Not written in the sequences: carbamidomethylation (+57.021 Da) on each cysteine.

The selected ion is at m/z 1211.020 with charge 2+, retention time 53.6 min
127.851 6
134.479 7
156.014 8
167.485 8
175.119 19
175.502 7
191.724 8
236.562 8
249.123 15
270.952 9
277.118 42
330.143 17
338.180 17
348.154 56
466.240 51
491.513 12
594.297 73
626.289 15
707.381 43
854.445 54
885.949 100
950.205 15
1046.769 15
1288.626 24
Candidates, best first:
#1 EFAIMNEDQDDEEFLQQYR at M+1	highly likely
Modified residues: none
Chemical formula: C104H150N26O39S
Cleavages seen: 8 of 18
Source protein: Phosducin-like protein (PDCL, Q13371)
Residues: 123-141
Species: Homo sapiens
Neutral mass: 2420.025 Da (M+1 peak)
Peak assignments: 175.119 [y1]; 249.123 [a2]; 277.118 [b2]; 330.143 [b3-H2O]; 338.180 [y2]; 348.154 [b3]; 466.240 [y3]; 594.297 [y4]; 707.381 [y5]; 854.445 [y6]

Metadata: Origin (species): Homo sapiens. Digestion: trypsin. Fragmented using HCD.